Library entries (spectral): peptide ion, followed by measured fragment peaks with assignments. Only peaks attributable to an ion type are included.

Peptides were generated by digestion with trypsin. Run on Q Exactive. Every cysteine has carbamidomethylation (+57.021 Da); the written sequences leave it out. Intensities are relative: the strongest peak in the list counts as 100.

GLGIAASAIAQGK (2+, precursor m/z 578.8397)
{129.102, 24.38} [y(1)-H2O]
{130.087, 9.02} [y(1)-NH3]
{143.118, 100.00} [a(2)]
{147.112, 7.24} [y(1)]
{157.133, 5.10} [int. IA-CO]
{171.113, 36.91} [b(2)]
{185.129, 6.57} [int. IA]
{186.088, 5.70} [int. QG]
{204.134, 7.71} [y(2)]
{228.134, 33.37} [b(3)]
{301.150, 5.60} [int. AASA]
{315.166, 15.43} [y(3)-NH3]
{332.194, 11.24} [y(3)]
{343.199, 4.37} [int. IAAS]
{403.228, 24.49} [y(4)]
{674.379, 8.72} [y(7)]
{745.417, 13.01} [y(8)]
{816.456, 21.23} [y(9)]
Match confidence: 0.99